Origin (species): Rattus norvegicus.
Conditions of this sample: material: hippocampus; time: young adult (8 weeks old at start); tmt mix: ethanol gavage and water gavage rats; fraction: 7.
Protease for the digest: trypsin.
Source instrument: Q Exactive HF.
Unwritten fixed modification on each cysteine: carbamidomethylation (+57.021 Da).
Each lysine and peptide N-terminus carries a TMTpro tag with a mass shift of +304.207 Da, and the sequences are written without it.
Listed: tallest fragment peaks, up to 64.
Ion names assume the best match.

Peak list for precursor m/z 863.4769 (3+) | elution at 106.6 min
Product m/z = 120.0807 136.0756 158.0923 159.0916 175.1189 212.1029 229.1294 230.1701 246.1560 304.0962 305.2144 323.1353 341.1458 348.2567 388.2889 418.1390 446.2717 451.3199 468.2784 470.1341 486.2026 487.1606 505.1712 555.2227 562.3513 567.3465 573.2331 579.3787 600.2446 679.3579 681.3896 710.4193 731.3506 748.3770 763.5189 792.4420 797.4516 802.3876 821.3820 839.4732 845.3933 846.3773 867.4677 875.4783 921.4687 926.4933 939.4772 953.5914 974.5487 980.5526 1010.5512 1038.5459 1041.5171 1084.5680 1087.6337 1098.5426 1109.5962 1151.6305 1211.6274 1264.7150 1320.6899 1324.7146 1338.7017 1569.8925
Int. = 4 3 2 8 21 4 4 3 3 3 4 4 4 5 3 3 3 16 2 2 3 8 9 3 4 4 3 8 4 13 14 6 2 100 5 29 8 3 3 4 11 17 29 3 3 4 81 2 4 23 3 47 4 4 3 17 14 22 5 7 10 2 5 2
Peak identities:
451.3199 → y1
579.3787 → y2
710.4193 → y3
797.4516 → y4
926.4933 → y5
1041.5171 → y6
1098.5426 → y7
1211.6274 → y8
1324.7146 → y9
679.3579 → b4
792.4420 → b5
939.4772 → b6
1038.5459 → b7
1151.6305 → b8
1264.7150 → b9
562.3513 → y2-NH3
875.4783 → b6-CH4SO
921.4687 → b6-H2O
974.5487 → b7-CH4SO
1087.6337 → b8-CH4SO
1010.5512 → a7
305.2144 → intact tag
Match: TASDLM[Oxidation]VLLLLGDESMQK
Certainty: near certain, 99%
Modified residues: oxidation on M6 | Monoisotopic mass: 2587.4098 Da | Share of listed intensity explained: 44% | Backbone bonds with an ion: 14 of 17 | Protein: Rap1 GTPase-GDP dissociation stimulator 1 (Rap1gds1, A0A0G2K1D2) | Position in protein: 291-308 | Species: Rattus norvegicus | Neutral mass: 2587.409 Da